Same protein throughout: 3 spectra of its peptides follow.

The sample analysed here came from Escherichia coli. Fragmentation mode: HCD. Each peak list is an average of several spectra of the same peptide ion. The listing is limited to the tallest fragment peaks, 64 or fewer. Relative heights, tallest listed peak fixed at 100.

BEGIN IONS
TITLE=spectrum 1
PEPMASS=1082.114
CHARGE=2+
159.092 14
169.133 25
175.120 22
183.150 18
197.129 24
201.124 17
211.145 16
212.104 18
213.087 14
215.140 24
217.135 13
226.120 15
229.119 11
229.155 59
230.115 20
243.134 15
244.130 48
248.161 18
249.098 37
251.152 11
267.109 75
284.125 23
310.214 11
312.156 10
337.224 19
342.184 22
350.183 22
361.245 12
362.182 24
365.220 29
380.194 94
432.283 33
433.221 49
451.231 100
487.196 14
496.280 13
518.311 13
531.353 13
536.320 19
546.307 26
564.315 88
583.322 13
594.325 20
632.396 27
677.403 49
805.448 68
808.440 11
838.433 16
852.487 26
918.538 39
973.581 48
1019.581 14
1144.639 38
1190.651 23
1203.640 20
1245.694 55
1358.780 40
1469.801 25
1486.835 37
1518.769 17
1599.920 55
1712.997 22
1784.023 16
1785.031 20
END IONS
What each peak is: y2 (248.161), y3 (361.245), y4 (432.283), y5 (531.353), y6 (632.396), y9 (973.581), y11 (1144.639), y12 (1245.694), y13 (1358.780), y14 (1486.835), y15 (1599.920), y16 (1712.997), y17 (1784.023), b2 (267.109), b3 (380.194), b4 (451.231), b5 (564.315), b6 (677.403), b7 (805.448), b8 (918.538), b9 (1019.581), b11 (1190.651), y14-NH3 (1469.801), b2-H2O (249.098), b3-H2O (362.182), b4-H2O (433.221), b5-H2O (546.307), b15-NH3++ (808.440), a5 (536.320), internal LT-H2O (197.129), internal TV (201.124), internal NP (212.104), internal LT (215.140), internal HL (251.152), internal PML (342.184), y17 iso1 (1785.031)
First choice: EHLAILQLTGNPMLTVALTK (99%)

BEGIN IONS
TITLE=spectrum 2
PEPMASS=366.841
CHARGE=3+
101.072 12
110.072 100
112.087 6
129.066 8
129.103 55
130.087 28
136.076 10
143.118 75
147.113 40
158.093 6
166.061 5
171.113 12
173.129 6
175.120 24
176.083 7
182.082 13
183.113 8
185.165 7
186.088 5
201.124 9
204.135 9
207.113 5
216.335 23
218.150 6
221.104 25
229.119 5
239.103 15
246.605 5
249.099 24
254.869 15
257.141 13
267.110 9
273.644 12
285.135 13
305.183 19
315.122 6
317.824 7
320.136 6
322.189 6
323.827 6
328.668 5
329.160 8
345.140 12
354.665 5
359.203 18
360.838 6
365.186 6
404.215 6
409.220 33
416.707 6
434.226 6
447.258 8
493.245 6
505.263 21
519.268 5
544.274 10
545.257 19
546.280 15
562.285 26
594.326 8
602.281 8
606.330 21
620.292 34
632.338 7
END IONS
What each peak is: y1 (175.120), y2 (322.189), y3 (409.220), y4 (546.280), y4++ (273.644), y7++ (416.707), y8+++ (323.827), b2 (267.110), y1-NH3 (158.093), y5-H2O++ (328.668), y5-NH3++ (329.160), b2-H2O (249.099), b3-H2O (320.136), precursor-H2O+++ (360.838), Q immonium (101.072), H immonium (110.072), R-NH3 immonium (112.087)
First choice: EHASQHSFR (99%)

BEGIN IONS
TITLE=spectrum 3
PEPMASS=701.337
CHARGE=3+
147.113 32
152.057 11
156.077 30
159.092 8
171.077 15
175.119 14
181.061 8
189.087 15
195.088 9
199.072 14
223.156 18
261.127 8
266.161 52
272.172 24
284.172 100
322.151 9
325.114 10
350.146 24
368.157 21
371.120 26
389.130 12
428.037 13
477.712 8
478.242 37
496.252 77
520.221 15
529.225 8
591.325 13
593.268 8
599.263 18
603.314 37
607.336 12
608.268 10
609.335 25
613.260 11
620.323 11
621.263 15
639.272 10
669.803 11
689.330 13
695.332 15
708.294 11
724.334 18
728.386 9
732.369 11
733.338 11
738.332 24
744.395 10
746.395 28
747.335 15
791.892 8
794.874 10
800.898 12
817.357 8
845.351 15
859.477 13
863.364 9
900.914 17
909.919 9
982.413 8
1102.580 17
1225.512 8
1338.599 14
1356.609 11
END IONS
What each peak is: y1 (147.113), y2 (284.172), y4 (496.252), y5 (609.335), y6 (746.395), y7 (859.477), y9 (1102.580), y10++ (620.323), y12++ (732.369), y13++ (800.898), b4 (389.130), b6 (639.272), b8 (863.364), b10++ (529.225), b12 (1356.609), b13++ (747.335), b16++ (909.919), y2-H2O (266.161), y4-H2O (478.242), y5-H2O (591.325), y6-H2O (728.386), y13-H2O++ (791.892), b2-H2O (199.072), b4-H2O (371.120), b6-H2O (621.263), b7-H2O (708.294), b8-H2O (845.351), b9-H2O (982.413), b10-H2O++ (520.221), b11-H2O (1225.512), b11-H2O++ (613.260), b12-H2O (1338.599), b12-H2O++ (669.803), b13-H2O++ (738.332), b14-H2O++ (794.874), b16-H2O++ (900.914), a2 (189.087), precursor-H2O+++ (695.332), internal HG (195.088), internal PDH (350.146), W immonium (159.092)
First choice: ESGDIHSHHGWLHLPDHK (99%)

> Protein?
Selenocysteine-specific elongation factor (selB, P14081).

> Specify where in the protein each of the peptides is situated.
EHLAILQLTGNPMLTVALTK (94-113), EHASQHSFR (168-176), ESGDIHSHHGWLHLPDHK (467-484).

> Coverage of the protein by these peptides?
47 of 614 residues covered (8%).